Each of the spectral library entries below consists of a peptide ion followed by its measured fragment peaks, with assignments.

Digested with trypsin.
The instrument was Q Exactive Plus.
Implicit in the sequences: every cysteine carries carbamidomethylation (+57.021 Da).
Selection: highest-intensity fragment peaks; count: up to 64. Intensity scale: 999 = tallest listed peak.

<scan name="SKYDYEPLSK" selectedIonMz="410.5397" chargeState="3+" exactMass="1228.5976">
<Mz>86.097 91.054 102.055 107.049 119.049 129.102 130.050 130.086 136.076 147.113 159.113 171.112 173.128 183.149 187.108 198.123 199.107 199.180 211.144 216.134 222.644 227.175 234.144 251.102 279.097 285.154 293.112 298.175 306.635 315.150 316.186 317.148 320.159 327.167 334.176 344.159 347.228 357.160 361.187 367.197 379.199 379.671 407.190 417.176 426.268 435.187 442.160 444.281 448.217 476.212 494.224 555.314 570.255 573.321 578.246 594.324 598.248 605.256 629.292 632.343 639.272 657.287 707.407 786.329</Mz>
<ab>600 31 773 42 37 510 157 93 985 195 36 29 30 252 79 66 31 398 133 317 519 111 741 79 140 38 72 141 89 178 43 55 39 52 52 31 251 47 66 92 78 37 31 29 64 54 69 999 37 47 327 160 39 36 32 522 97 31 68 43 61 260 188 45</ab>
<label>"immonium L/I" "" "immonium E" "" "" "y1-H2O" "" "y1-NH3" "immonium Y" "y1" "" "" "" "internal-PL-CO" "" "b2-H2O" "b2-NH3" "" "internal-PL" "b2" "y4++" "" "y2" "internal-YD-CO" "internal-YD" "" "internal-YE" "internal-PLS" "" "" "" "" "" "" "" "" "y3" "" "b3-H2O" "" "b3" "" "internal-KYD" "" "y4-H2O" "" "internal-YDY" "y4" "" "b4-H2O" "b4" "y5-H2O" "internal-KYDY" "y5" "" "" "" "" "a5" "" "b5-H2O" "b5" "" "b6"</label>
</scan>
Match probability: 0.99

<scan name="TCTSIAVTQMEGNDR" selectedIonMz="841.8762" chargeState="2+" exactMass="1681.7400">
<Mz>119.081 171.076 175.119 227.048 234.090 262.085 272.123 284.160 290.145 302.170 331.106 342.177 345.123 355.198 363.132 373.207 385.212 413.213 414.142 419.229 432.154 436.214 444.191 450.164 454.219 461.209 470.235 484.245 507.254 517.242 525.264 527.227 535.253 541.273 545.238 563.249 583.318 590.252 594.299 598.263 612.308 616.275 634.287 654.357 682.385 702.329 707.381 715.339 721.291 725.392 733.353 753.425 824.464 832.326 849.350 933.368 950.397 1049.466 1102.492 1103.484 1120.502 1233.588 1320.622 1421.666</Mz>
<ab>181 49 120 57 63 372 123 70 31 25 36 31 47 30 106 31 25 59 107 25 288 37 42 95 55 196 26 39 25 47 34 46 47 72 116 38 38 124 33 38 167 83 52 55 24 30 43 30 162 154 28 57 67 39 180 29 783 497 25 42 999 198 225 311</ab>
<label>"" "" "y1" "" "a2" "b2" "" "internal-TSI-H2O" "y2" "internal-TSI" "" "" "b3-H2O" "" "b3" "internal-TSIA" "" "" "" "" "b4-H2O" "" "" "b4" "" "y4" "" "" "" "" "" "" "a5" "" "b5-H2O" "b5" "" "y5" "" "" "" "b6-H2O" "b6" "" "" "y13-H2O++" "" "b7-H2O" "y6" "" "b7" "" "" "y7-NH3" "y7" "y8-NH3" "y8" "y9" "y10-H2O" "y10-NH3" "y10" "y11" "y12" "y13"</label>
</scan>
Match probability: 0.99

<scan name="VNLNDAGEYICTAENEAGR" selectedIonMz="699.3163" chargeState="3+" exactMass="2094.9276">
<Mz>158.092 159.091 169.133 173.128 175.118 183.113 183.149 187.144 197.091 197.129 200.139 201.123 211.107 214.118 215.138 227.175 228.134 232.139 233.164 251.120 262.086 272.171 279.116 303.177 328.168 330.180 340.184 341.220 346.179 375.201 443.267 455.754 457.206 504.209 546.265 556.272 576.298 644.296 675.305 691.320 728.327 746.336 772.369 792.373 796.348 813.369 847.387 893.482 898.401 905.455 910.510 959.414 976.433 989.408 1007.418 1023.589 1052.532 1065.609 1089.520 1112.566 1120.510 1170.664 1183.561 1284.634</Mz>
<ab>31 37 33 37 106 57 52 93 29 30 42 36 42 160 96 31 599 112 33 93 34 46 40 51 95 40 34 31 43 507 36 30 31 48 251 33 60 36 403 40 40 356 287 299 109 102 380 124 137 261 999 42 228 60 613 39 173 43 39 36 94 151 135 35</ab>
<label>"y1-NH3" "" "" "" "y1" "" "" "" "b2-NH3" "" "" "" "" "b2" "" "" "" "y2" "" "" "" "" "" "y3" "" "" "" "" "" "" "" "" "internal-NLND" "y9++" "y5" "b5" "" "" "y6" "" "y7-H2O" "y7" "" "" "b8-NH3" "b8" "y8" "" "" "" "" "b9-NH3" "b9" "y9-H2O" "y9" "" "" "" "b10" "" "y10" "" "" ""</label>
</scan>
Match probability: 0.99